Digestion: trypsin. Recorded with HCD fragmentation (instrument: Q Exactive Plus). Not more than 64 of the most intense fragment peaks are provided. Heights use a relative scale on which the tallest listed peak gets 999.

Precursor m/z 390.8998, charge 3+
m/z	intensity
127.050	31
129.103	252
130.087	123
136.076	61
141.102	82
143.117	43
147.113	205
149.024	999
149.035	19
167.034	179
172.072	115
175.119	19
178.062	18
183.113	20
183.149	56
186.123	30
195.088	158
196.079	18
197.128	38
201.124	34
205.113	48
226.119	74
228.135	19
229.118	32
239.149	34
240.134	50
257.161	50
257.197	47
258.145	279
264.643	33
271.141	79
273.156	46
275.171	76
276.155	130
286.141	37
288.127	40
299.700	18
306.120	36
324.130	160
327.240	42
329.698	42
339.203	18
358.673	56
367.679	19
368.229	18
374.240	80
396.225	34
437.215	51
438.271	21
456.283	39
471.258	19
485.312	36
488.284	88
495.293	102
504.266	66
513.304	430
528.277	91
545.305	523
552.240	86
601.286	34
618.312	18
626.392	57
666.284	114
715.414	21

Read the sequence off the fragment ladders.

Precursor: m/z 390.8998; charge: 3+; neutral mass: 1169.678 Da.

The y-ion series, read from the C-terminus, with a start of 19.018 (water plus a proton):
y1 147.113: +128.095 = K
y2 275.171: +128.058 = Q
y3 374.240: +99.069 = V
y4 488.284: +114.044 = N
y5 545.305: +57.021 = G
y7 715.414: +170.109 = possibly A + V, or G + L/I (order not shown)
Going from the last y ion to the whole peptide (MH+): 455.27 = a gap, left open

b series, read from the N-terminus, starting from a proton (1.007):
b 327.240: +326.233 = a gap, left open
b 456.283: +129.043 = E
b 513.304: +57.021 = G
b 626.392: +113.088 = L/I

Result: {326.233}EGLGNVQK, incomplete where a mass is shown. Read L as L or I.

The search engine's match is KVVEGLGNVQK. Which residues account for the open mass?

326.233 Da is KVV, whose residues add up to 326.232.
The whole peptide comes to 1169.677 Da, against 1169.678 measured.

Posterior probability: 99%
Ions assigned:
mz,ion
147.113,y1+
275.171,y2+
374.240,y3+
488.284,y4+
545.305,y5+
273.156,y5++
329.698,y6++
715.414,y7+
327.240,b3+
456.283,b4+
513.304,b5+
626.392,b6+
129.103,y1-H2O+
130.087,y1-NH3+
257.161,y2-H2O+
258.145,y2-NH3+
471.258,y4-NH3+
528.277,y5-NH3+
264.643,y5-NH3++
438.271,b4-H2O+
495.293,b5-H2O+
485.312,a5+
228.135,int(GLG)
271.141,int(GNV)
286.141,int(VEG)